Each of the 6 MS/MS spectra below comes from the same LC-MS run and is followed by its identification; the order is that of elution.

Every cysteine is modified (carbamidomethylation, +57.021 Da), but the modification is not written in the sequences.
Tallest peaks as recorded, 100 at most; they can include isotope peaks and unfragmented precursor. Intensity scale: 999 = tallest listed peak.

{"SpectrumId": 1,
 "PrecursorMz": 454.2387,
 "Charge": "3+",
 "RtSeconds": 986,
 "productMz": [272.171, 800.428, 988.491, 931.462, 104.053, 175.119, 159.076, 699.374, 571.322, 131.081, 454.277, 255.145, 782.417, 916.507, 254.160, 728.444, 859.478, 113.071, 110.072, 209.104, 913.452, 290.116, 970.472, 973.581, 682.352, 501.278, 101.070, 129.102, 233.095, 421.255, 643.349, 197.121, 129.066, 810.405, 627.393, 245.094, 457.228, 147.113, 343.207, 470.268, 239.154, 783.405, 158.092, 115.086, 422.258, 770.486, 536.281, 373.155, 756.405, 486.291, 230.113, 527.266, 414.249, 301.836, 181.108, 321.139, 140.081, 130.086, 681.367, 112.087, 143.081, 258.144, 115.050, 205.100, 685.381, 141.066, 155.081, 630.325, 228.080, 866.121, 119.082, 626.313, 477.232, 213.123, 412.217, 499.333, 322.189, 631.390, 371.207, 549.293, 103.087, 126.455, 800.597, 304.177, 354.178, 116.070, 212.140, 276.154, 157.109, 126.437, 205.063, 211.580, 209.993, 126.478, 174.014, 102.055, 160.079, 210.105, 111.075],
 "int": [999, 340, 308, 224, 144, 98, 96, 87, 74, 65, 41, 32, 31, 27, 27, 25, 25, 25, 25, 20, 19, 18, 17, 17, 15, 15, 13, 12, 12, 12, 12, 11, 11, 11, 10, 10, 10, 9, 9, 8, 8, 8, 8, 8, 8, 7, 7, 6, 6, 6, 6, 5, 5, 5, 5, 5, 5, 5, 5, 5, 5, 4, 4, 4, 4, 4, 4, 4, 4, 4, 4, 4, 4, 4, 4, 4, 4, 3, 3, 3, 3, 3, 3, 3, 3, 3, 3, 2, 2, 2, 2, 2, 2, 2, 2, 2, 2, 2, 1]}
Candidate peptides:
- TGMTQTVVRDPR (90%)
Theoretical neutral mass: 1359.6929 Da
Protein's organism: Sordaria macrospora
What each peak is: y2 272.171; M immonium 104.053; y1 175.119; b2 159.076; a2 131.081; y2-NH3 255.145; y2-H2O 254.160; b3 290.116; Q immonium 101.070; int MT 233.095; y1-NH3 158.092; b4-H2O 373.155; int TQ 230.113; R-NH3 immonium 112.087; int MT-CO 205.100; b2-H2O 141.066; y11++ 630.325; y1-H2O 157.109; b2 M+1 160.079
Probable second peptide in the scan: HAIVPLEK, 2+, precursor 453.77. Ions: y1 147.113; b2 209.104; y2 276.154; b3 322.189; b4 421.255; y4 486.291; b6 631.390

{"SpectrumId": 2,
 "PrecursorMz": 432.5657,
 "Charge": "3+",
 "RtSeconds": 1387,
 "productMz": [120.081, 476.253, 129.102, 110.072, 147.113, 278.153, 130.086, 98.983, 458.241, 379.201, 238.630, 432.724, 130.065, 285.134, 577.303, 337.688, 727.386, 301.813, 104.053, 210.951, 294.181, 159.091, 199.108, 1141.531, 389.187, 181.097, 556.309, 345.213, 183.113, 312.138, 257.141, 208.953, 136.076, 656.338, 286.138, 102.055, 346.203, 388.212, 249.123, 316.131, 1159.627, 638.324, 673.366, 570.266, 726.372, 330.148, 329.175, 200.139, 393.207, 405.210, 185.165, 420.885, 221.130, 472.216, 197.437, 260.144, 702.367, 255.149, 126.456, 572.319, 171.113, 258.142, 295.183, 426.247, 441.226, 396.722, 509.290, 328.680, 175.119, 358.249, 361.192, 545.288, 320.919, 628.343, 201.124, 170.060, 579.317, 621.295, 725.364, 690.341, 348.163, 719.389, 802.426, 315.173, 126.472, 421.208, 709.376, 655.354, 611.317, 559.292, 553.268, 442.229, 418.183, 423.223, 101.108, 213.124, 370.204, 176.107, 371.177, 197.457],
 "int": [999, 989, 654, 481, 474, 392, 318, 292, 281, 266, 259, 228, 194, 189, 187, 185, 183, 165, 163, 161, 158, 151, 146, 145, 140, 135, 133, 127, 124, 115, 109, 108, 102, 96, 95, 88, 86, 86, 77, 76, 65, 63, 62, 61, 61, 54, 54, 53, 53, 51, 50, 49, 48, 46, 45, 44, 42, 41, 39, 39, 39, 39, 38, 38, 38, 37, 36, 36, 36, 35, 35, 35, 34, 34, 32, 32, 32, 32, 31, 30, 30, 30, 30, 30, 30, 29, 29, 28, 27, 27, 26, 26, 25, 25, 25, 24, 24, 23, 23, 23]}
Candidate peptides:
- KKWEFTPTMK (99%)
Theoretical neutral mass: 1294.6744 Da
Protein's organism: Sordaria macrospora
What each peak is: F immonium 120.081; y4 476.253; b2++ 129.102; y1 147.113; y2 278.153; y1-NH3 130.086; y4-H2O 458.241; y3 379.201; y4++ 238.630; y5 577.303; M immonium 104.053; W immonium 159.091; int TP 199.108; y3-H2O++ 181.097; int PTM-H2O 312.138; E immonium 102.055; int FT 249.123; int WE 316.131; int PTM 330.148; int FT-CO 221.130; y2-H2O 260.144; b5-NH3 702.367; b4 572.319; int TP-CO 171.113; b3-NH3 426.247; y3-H2O 361.192; b5 719.389; b6-H2O 802.426; y5-H2O 559.292; a1 101.108
Probable second peptide in the scan: HFGVEFK, 2+, precursor 432.22. Ions: b2 285.134; y2 294.181; y3 423.223; b4 441.226; b5 570.266; y5 579.317

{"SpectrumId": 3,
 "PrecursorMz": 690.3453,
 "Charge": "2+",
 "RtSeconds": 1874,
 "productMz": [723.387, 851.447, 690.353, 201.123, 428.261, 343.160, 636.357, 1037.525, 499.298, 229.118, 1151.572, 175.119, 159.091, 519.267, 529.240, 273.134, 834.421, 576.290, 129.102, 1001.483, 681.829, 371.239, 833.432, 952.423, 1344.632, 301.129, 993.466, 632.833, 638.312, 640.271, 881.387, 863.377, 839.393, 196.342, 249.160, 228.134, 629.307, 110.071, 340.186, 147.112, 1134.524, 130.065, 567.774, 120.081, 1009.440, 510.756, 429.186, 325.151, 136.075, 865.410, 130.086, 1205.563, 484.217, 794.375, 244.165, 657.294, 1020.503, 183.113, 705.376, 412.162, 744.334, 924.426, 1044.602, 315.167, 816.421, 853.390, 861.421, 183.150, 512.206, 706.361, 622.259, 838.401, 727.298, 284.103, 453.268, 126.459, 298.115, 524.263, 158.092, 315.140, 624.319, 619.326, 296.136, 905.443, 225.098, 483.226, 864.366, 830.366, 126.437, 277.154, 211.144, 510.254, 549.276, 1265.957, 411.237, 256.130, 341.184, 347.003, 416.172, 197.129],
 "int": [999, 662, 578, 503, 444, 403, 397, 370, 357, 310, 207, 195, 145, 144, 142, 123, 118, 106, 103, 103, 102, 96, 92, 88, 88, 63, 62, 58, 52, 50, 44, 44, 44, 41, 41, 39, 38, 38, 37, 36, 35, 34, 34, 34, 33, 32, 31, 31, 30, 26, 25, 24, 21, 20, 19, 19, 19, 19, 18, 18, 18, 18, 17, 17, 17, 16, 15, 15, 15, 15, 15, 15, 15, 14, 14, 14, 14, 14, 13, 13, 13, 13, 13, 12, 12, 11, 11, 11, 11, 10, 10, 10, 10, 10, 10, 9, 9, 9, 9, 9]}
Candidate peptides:
- DLNWQSHAGPVR (99%)
Theoretical neutral mass: 1378.6742 Da
Protein's organism: Sordaria macrospora
What each peak is: y7 723.387; y8 851.447; a2 201.123; y4 428.261; b3 343.160; y6 636.357; y9 1037.525; y5 499.298; b2 229.118; y10 1151.572; y1 175.119; W immonium 159.091; y9++ 519.267; b4 529.240; int NW-CO 273.134; y8-NH3 834.421; y10++ 576.290; p-NH3++ 681.829; y3 371.239; y8-H2O 833.432; b8 952.423; int NW 301.129; y11++ 632.833; b5-NH3 640.271; b7 881.387; b7-H2O 863.377; int LN 228.134; a5 629.307; H immonium 110.071; y10-NH3++ 567.774; b9 1009.440; y9-NH3++ 510.756; int NWQ 429.186; b3-H2O 325.151; b11 1205.563; b5 657.294; y9-NH3 1020.503; y7-H2O 705.376; b6 744.334; a8 924.426; a3 315.167; a7 853.390; b4-NH3 512.206; y7-NH3 706.361; b6-NH3 727.298; y1-NH3 158.092; y11-NH3++ 624.319; y6-NH3 619.326; int SHA 296.136; int SH 225.098; b7-NH3 864.366; y9-H2O++ 510.254; y4-NH3 411.237; int PV 197.129

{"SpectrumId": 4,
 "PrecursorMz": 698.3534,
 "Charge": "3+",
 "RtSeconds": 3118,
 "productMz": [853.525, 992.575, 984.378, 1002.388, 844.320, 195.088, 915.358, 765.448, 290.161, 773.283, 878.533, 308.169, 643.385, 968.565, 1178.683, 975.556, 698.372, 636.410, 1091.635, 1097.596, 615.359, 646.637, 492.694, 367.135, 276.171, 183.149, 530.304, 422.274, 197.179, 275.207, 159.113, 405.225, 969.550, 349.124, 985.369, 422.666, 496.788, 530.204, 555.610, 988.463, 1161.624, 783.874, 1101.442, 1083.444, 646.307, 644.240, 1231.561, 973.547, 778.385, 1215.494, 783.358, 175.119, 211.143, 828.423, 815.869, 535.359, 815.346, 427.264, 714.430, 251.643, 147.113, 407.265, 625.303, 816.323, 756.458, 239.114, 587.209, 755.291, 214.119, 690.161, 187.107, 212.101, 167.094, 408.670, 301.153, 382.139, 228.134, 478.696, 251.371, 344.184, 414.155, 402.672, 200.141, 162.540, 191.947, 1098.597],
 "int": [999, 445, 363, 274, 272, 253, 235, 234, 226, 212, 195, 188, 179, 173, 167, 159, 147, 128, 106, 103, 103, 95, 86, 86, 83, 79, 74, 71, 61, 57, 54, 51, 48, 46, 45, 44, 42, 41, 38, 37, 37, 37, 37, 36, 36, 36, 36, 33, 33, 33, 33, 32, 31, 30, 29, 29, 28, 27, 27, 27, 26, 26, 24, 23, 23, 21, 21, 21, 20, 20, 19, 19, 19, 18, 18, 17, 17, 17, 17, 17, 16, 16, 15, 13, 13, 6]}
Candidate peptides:
- NDHYGGEAASVNLETLFKK (90%)
Theoretical neutral mass: 2092.0225 Da
Protein's organism: Sordaria macrospora
What each peak is: y8 992.575; b10-H2O 984.378; b10 1002.388; b8 844.320; b9 915.358; y6 765.448; b7 773.283; y7 878.533; y10 1178.683; y8-NH3 975.556; y5 636.410; y9 1091.635; b10-H2O++ 492.694; b3 367.135; int FK 276.171; y3 422.274; y2 275.207; int SV-CO 159.113; b3-H2O 349.124; b10-NH3 985.369; b8++ 422.666; y8++ 496.788; b4 530.204; b11-H2O 1083.444; b6 644.240; b12 1215.494; y4 535.359; y1 147.113; a8 816.323; int VN 214.119; int SV 187.107; int NL 228.134; b8-NH3++ 414.155

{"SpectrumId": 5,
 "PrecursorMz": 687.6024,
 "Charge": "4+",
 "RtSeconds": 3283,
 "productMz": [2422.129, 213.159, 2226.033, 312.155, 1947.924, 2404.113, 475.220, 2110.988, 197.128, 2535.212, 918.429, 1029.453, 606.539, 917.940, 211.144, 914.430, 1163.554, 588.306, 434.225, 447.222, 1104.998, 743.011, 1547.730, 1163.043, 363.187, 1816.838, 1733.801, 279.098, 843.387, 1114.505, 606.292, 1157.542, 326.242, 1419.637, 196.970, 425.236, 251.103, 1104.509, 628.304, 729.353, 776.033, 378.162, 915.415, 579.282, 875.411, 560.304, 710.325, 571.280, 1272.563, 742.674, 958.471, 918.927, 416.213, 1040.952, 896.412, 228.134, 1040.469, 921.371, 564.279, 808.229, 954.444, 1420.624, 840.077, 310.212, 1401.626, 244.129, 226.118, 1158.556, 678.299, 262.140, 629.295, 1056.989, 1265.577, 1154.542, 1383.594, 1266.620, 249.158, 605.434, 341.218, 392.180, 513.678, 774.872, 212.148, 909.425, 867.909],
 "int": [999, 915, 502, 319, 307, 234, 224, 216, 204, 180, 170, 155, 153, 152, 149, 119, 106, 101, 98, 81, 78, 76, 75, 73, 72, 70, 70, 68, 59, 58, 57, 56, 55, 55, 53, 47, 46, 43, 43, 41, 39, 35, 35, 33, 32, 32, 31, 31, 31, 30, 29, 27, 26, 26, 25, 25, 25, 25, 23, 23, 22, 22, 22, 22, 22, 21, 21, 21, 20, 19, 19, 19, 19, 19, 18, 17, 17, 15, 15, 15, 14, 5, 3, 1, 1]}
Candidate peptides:
- IVLPVDYITADKFDKDANTGHATDK (99%)
Theoretical neutral mass: 2746.3814 Da
Protein's organism: Sordaria macrospora
What each peak is: y22 2422.129; b2 213.159; y20 2226.033; int PVD 312.155; y18 1947.924; y22-H2O 2404.113; y19 2110.988; int PV 197.128; y23 2535.212; y10 1029.453; y22++++ M+1 606.539; y17++ 917.940; int LP 211.144; y9 914.430; y21++ M+1 1163.554; y4 434.225; y20-NH3++ 1104.998; y20+++ M+1 743.011; y14 1547.730; y21++ 1163.043; y3 363.187; y17-H2O 1816.838; y16 1733.801; int DY 279.098; y8 843.387; y22++++ 606.292; y11 1157.542; b3 326.242; y13 1419.637; int LPVD 425.236; int DY-CO 251.103; y20-H2O++ 1104.509; y6 628.304; y7 729.353; int VDY 378.162; y11++ 579.282; y13++ 710.325; y5 571.280; y12 1272.563; y20+++ 742.674; y4-H2O 416.213; y9-H2O 896.412; int VLP 310.212; y13-H2O 1401.626; y2-H2O 244.129; y11 M+1 1158.556; y2 262.140; y21-NH3++ 1154.542; int DYI 392.180; int LP M+1 212.148; y17-NH3++ 909.425

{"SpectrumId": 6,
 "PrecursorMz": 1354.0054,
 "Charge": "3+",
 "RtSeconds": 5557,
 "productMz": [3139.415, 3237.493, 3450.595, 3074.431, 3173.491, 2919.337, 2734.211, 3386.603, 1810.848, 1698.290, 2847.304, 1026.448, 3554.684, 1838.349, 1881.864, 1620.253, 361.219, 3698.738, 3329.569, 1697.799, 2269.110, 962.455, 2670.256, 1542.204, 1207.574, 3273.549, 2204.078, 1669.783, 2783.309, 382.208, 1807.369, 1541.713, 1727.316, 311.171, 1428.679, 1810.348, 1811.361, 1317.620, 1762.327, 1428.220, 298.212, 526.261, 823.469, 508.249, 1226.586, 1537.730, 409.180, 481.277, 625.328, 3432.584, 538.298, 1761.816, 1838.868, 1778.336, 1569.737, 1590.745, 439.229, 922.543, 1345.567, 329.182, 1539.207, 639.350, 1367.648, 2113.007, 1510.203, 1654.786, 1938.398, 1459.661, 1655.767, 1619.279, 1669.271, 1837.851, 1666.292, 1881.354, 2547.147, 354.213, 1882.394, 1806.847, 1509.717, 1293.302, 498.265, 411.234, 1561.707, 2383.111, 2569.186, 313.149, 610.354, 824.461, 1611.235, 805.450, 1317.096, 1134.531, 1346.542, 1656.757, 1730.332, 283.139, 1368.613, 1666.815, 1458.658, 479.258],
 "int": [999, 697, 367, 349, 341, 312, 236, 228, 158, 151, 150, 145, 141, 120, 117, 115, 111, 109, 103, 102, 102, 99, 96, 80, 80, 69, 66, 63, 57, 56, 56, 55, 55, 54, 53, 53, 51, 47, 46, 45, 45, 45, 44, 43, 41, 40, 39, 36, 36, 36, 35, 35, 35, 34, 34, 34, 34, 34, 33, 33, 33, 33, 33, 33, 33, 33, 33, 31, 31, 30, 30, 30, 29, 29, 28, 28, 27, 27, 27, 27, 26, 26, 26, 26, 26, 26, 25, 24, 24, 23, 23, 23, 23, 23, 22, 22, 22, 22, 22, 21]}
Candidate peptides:
- AILSGPAGGVVGYAITSYDENTRIPVIGFDM(ox)GGTSTDVSR (90%)
Theoretical neutral mass: 4058.9895 Da
Protein's organism: Sordaria macrospora
What each peak is: y30 3237.493; y33 3450.595; y25 2734.211; y26 2847.304; y10 1026.448; y36++ 1838.349; y37++ 1881.864; y3 361.219; y10-CH4SO 962.455; y25-CH4SO 2670.256; y21-CH4SO 2204.078; int PAGGV 382.208; b3 298.212; b10 823.469; y29-CH4SO++ 1537.730; int PAGGVV 481.277; y33-H2O 3432.584; y29++ 1569.737; b11 922.543; y13 1345.567; y25++ 1367.648; y16 1654.786; y38++ 1938.398; y27++ 1459.661; y30++ 1619.279; y22 2383.111; int SGPA 313.149; b7 610.354; b10-H2O 805.450; y24++ 1317.096; y21++ 1134.531; int GPAG 283.139; y14 1458.658

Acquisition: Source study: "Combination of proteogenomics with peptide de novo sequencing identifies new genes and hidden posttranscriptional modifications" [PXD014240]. Taxonomy: Sordaria macrospora. Experimental condition: strain: R19027 (wild type); genotype: wild type; genome: PRJNA391581; material: mycelium; time: 7 days; medium: BMM liquid medium; method: trypsin digestion, pH 8. Digestion protease: trypsin.